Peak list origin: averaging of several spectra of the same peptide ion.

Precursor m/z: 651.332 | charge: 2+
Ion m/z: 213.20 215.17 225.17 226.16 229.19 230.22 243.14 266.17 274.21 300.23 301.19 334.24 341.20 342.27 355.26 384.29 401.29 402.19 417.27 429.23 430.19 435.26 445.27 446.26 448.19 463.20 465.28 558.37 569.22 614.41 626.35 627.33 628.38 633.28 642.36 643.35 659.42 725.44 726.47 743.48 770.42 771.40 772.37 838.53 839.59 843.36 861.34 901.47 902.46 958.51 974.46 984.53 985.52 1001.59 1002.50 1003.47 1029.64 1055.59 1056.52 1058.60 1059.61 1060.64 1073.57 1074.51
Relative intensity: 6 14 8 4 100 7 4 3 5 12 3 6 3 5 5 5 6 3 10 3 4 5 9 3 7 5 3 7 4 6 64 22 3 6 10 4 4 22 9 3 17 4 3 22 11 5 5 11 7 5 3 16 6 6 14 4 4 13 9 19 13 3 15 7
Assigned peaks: 229.19 -> y2 | 770.42 -> b6 | 984.53 -> b8-H2O | 1073.57 -> b9 | 1002.50 -> b8 | 1055.59 -> b9-H2O | 300.23 -> y3 | 901.47 -> b7 | 902.46 -> b7 M+1 | 1074.51 -> b9 M+1 | 401.29 -> y4 | 213.20 -> b2 | 614.41 -> a5 | 384.29 -> y4-NH3 | 342.27 -> b3 | 1003.47 -> b8 M+1 | 771.40 -> b6 M+1 | 974.46 -> a8
First choice: LVEYHQMTAPL
ID confidence: 98%
Other contenders: n/a
Share of listed intensity explained: 39%
Bond coverage: 6 of 10
Protein match: Adenylate kinase (adk, P69441)
Protein positions: 168-178
Species: Escherichia coli
Order not fixed by the main ion series: L1-V2, Y4-Q6, P10-L11

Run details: Sample: Escherichia coli. The spectra were recorded with HCD fragmentation. MS2 resolution: low (0.5 m/z tolerance).